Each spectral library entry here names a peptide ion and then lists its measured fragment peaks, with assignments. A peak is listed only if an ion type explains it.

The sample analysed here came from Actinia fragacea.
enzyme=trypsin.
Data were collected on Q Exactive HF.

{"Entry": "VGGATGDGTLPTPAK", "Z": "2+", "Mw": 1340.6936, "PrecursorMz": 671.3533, "peaks": [[129.10, 87, "a2"], [147.11, 38, "y1"], [157.10, 32, "b2"], [214.12, 66, "b3"], [218.15, 16, "y2"], [230.11, 19, "int. GAT"], [257.16, 42, "a4"], [285.15, 20, "b4"], [315.20, 92, "y3"], [495.29, 21, "y5-H2O"], [513.30, 84, "y5"], [626.38, 21, "y6"], [662.35, 15, "prec-H2O²⁺"], [784.45, 47, "y8"], [899.48, 29, "y9"], [956.50, 100, "y10"], [1057.55, 78, "y11"], [1242.62, 22, "y14"]]}
Assignment confidence: 99%

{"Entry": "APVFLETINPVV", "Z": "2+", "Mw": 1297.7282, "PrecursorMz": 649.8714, "peaks": [[102.05, 8, "imm. E"], [120.08, 17, "imm. F"], [141.10, 7, "a2"], [169.10, 13, "b2"], [169.13, 100, "int. PV-CO"], [197.13, 47, "int. PV"], [215.14, 7, "int. TI"], [228.13, 21, "int. IN"], [243.13, 14, "int. LE"], [268.16, 10, "b3"], [311.17, 8, "int. NPV"], [314.21, 31, "y3"], [329.18, 12, "int. TIN"], [344.20, 11, "int. PVF"], [415.23, 17, "b4"], [457.28, 14, "int. PVFL"], [500.32, 9, "a5"], [528.31, 20, "b5"], [586.32, 24, "int. PVFLE"], [657.36, 35, "b6"], [687.37, 6, "int. PVFLET"], [740.39, 46, "b7-H2O"], [758.40, 56, "b7"], [853.48, 54, "b8-H2O"], [871.49, 33, "b8"], [957.53, 7, "a9"], [967.52, 21, "b9-H2O"], [985.53, 78, "b9"]]}
Assignment confidence: 99%